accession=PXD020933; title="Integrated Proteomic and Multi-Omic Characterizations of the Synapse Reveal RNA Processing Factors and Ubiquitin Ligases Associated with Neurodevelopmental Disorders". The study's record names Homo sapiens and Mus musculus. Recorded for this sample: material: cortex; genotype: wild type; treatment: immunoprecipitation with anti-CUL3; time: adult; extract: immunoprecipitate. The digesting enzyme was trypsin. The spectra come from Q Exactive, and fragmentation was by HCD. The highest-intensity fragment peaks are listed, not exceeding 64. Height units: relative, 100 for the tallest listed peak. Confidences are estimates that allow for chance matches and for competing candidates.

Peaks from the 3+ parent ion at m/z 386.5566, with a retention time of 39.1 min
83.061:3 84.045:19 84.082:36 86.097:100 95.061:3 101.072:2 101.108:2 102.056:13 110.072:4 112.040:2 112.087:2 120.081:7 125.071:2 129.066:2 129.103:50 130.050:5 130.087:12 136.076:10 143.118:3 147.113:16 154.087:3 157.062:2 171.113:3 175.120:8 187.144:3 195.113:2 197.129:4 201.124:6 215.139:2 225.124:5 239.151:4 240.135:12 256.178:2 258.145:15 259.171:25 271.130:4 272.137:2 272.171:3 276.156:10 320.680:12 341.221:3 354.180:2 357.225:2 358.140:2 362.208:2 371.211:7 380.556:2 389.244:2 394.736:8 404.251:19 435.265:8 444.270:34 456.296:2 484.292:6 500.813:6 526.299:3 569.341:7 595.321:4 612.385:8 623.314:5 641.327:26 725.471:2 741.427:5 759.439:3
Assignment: (fo)-EIVRDIKEK 90%
Modified residues: formylation on the N-terminus; Chemical formula: C50H88N14O17; Monoisotopic mass: 1156.6452 Da; Precursor mass error: +2.4 ppm; Share of listed intensity explained: 73%; Backbone bonds with an ion: 8 of 8; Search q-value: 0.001; Observed mass: 1156.648 Da; Order not shown by the fragments: none
Fragment annotation:
ion	m/z
immonium E-H2O	84.05
immonium K-NH3	84.08
immonium L/I	86.10
immonium K	101.11
immonium E	102.06
immonium R-NH3	112.09
y1-H2O	129.10
a1	130.05
y1-NH3	130.09
y1	147.11
internal VR	256.18
y2-H2O	258.15
y4^2	259.17
b2	271.13
internal RD	272.14
y2	276.16
parent-H2O^3	380.56
y6^2	394.74
y3	404.25
y7-H2O^2	435.27
y7^2	444.27
internal IVRD	484.29
y8^2	500.81
b4	526.30
b5-H2O	623.31
b5	641.33